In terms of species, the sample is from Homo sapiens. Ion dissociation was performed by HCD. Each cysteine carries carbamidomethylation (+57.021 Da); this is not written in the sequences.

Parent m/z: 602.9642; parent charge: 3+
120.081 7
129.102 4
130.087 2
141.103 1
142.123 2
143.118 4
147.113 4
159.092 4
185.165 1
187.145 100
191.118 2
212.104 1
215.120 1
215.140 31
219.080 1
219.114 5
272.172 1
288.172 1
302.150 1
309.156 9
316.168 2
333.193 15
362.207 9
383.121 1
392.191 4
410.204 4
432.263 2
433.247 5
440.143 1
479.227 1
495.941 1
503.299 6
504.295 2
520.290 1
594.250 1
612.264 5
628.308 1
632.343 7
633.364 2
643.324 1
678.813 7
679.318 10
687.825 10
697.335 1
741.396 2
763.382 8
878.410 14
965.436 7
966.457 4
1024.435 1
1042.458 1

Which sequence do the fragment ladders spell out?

The precursor ion (m/z 602.9642, charge 3+) has a neutral mass of 1805.871 Da.

y ladder, starting at 19.018 for water plus a proton, read from the C-terminus:
y1 147.113: +128.095 = K
y2 333.193: +186.080 = W
y3 432.263: +99.070 = V
y4 503.299: +71.036 = A
y5 632.343: +129.044 = E
y6 763.382: +131.039 = M
y7 878.410: +115.028 = D
y8 965.436: +87.026 = S
From the end of the y ladder to the whole peptide (MH+): 841.44 = an unassigned stretch

b ladder from the N-terminus, baseline proton = 1.007:
b2 215.140: +214.133 = a gap, perhaps L/I + T
b3 362.207: +147.067 = F
b4 433.247: +71.040 = A
b? 741.396: +308.149 = an unassigned stretch

b 741.396 plus y 965.436 differs from the neutral mass plus two protons by 101.05 = T

Putting the steps together: <gap 214.133>FA<gap 308.149>TSDMEAVWK. This is not a full sequence.

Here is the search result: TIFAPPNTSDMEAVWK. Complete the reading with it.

214.133 = TI (calculated 214.132)
308.149 = PPN (calculated 308.148)
The peptide's calculated mass is 1805.866 Da.

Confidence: confident
Matched peaks:
immonium F: 120.081
y1-18: 129.102
y1-17: 130.087
y1: 147.113
immonium W: 159.092
a2: 187.145
int(FA-28): 191.118
int(PN): 212.104
b2: 215.140
int(FA): 219.114
int(PPN): 309.156
y2-17: 316.168
y2: 333.193
b3: 362.207
int(PPNT): 410.204
y3: 432.263
b4: 433.247
y4: 503.299
int(PPNTSD): 612.264
y5: 632.343
y12-18^2: 678.813
y12-17^2: 679.318
y12^2: 687.825
b7: 741.396
y6: 763.382
y7: 878.410
y8: 965.436